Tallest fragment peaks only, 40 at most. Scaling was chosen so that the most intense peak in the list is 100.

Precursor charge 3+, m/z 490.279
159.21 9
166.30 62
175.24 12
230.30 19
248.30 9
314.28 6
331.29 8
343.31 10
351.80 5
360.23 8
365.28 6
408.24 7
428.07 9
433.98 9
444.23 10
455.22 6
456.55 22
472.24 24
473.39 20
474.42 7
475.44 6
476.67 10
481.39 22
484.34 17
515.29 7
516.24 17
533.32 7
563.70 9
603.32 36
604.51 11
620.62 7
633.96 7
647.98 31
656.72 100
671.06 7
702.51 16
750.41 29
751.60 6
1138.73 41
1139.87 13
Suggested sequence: (tmt)-LLFFWSDRR (confidence 99%)
Modifications: a TMT 6/10/11-plex tag on the N-terminus; Calculated monoisotopic mass: 1467.8190 Da; Bonds covered: 7 of 8; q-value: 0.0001
Assignments: 159.21 imm. W, 166.30 y2^2, 175.24 y1, 314.28 y2-NH3, 331.29 y2, 343.31 b1, 360.23 y5^2, 433.98 y6^2, 456.55 b2, 484.34 prec-H2O^3, 515.29 y4-H2O, 516.24 y4-NH3, 533.32 y4, 563.70 y8^2, 603.32 b3, 604.51 b3 iso1, 647.98 b8^2, 750.41 b4, 751.60 b4 iso1, 1138.73 b7, 1139.87 b7 iso1

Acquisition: The sample originates from Homo sapiens. Conditions of this sample: material: cells; health: high grade serous ovarian cancer; extract: acetyl-lysine peptide enrichment (acetylome); multiplexed conditions: cell line pairs (platinum-sensitive and resistant), carboplatin 8 h, 24 h or vehicle, plus bridge channel. The protease used was trypsin. Spectra were acquired by CID fragmentation; the instrument was Orbitrap Fusion. The fragment scans are low resolution (about ±0.5 m/z).